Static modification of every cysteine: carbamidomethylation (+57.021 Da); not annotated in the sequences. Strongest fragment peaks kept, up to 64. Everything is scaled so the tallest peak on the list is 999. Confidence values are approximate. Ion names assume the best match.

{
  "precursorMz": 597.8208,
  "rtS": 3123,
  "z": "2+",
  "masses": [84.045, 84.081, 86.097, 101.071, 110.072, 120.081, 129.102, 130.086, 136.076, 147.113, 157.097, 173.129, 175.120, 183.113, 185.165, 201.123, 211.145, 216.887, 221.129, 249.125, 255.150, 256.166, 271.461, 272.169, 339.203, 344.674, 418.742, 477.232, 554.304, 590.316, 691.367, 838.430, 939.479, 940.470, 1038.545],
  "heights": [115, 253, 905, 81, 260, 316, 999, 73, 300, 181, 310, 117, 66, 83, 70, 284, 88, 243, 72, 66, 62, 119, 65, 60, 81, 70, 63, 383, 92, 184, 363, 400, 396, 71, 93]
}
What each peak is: 147.113: y1+; 477.232: y4+; 590.316: y5+; 691.367: y6+; 838.430: y7+; 939.479: y8+; 1038.545: y9+; 157.097: b2+; 256.166: b3+; 130.086: y1-NH3+; 339.203: b4-H2O+; 129.102: a2+; 173.129: internal VT-CO; 183.113: internal VT-H2O; 201.123: internal VT; 221.129: internal TF-CO; 249.125: internal TF; 84.045: imm Q-NH3; 84.081: imm K-NH3; 86.097: imm L/I; 101.071: imm Q; 120.081: imm F
Suggested sequence: GVVTFTISQDK (99%)
Monoisotopic mass: 1193.6292 Da
Mass error: -1.8 ppm
Backbone bonds with an ion: 7 of 10
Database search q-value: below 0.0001
Source protein: Trigger factor (tig, Q8CWZ6)
Position in protein: 13-23

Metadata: The sample comes from Streptococcus mutans serotype C. Sample details: material: cytoplasmic membrane; medium: Terleckyj defined medium; genotype: srtA deletion. The sample was digested using trypsin. MS instrument: Q Exactive HF.